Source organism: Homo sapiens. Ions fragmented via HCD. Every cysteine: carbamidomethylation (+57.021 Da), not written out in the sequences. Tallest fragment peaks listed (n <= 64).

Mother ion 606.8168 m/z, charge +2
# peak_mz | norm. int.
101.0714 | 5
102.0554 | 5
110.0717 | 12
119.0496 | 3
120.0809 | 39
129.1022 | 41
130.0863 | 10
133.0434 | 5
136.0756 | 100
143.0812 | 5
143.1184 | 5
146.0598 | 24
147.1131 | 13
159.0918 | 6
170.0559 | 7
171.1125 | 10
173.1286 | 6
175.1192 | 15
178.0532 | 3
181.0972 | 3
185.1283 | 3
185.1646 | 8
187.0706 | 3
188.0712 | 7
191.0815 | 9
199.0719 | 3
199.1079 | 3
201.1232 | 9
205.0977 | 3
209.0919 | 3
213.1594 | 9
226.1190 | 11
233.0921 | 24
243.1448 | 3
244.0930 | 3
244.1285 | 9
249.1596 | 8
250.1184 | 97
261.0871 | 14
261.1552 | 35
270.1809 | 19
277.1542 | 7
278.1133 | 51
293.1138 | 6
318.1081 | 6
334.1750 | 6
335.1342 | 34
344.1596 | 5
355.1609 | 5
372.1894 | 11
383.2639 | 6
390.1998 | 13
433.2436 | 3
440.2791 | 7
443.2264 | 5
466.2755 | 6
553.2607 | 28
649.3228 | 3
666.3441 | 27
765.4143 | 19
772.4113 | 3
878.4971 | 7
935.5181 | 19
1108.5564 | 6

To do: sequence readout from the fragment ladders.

The neutral mass calculated from the precursor m/z 606.8168 and charge 2+ is 1211.619 Da.

y series, read from the C-terminus, beginning at water plus a proton (19.018):
y1 147.1131: +128.0953 = K
y2 261.1552: +114.0421 = N
y3 390.1998: +129.0446 = E
y4 553.2607: +163.0609 = Y
y5 666.3441: +113.0834 = L/I
y6 765.4143: +99.0702 = V
y7 878.4971: +113.0828 = L/I
y8 935.5181: +57.0210 = G
From: last y ion; to: whole peptide (MH+); difference: 277.11 = possibly N + Y (order not shown)

b-ion ladder, read starting at the N-terminus, from a single proton (1.007):
b2 278.1133: +277.1060 = possibly N + Y (order not shown)
b3 335.1342: +57.0209 = G

From these steps alone: [277.1060]GLVLYENK. L is written for L/I.

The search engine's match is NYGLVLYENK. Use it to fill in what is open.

277.1060 = NY (calculated 277.106)
The peptide's calculated mass is 1211.619 Da.

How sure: almost certain
Peak annotations: 147.11 [y1], 261.16 [y2], 390.20 [y3], 553.26 [y4], 666.34 [y5], 765.41 [y6], 878.50 [y7], 935.52 [y8], 278.11 [b2], 335.13 [b3], 129.10 [y1-H2O], 130.09 [y1-NH3], 243.14 [y2-H2O], 244.13 [y2-NH3], 372.19 [y3-H2O], 649.32 [y5-NH3], 261.09 [b2-NH3], 318.11 [b3-NH3], 250.12 [a2], 143.12 [int GL-CO], 171.11 [int GL], 185.16 [int LV-CO], 213.16 [int LV], 244.09 [int EN], 249.16 [int LY-CO], 270.18 [int GLV], 277.15 [int LY], 293.11 [int YE], 334.18 [int YGL], 383.26 [int GLVL], 433.24 [int YGLV], 102.06 [E immonium], 136.08 [Y immonium]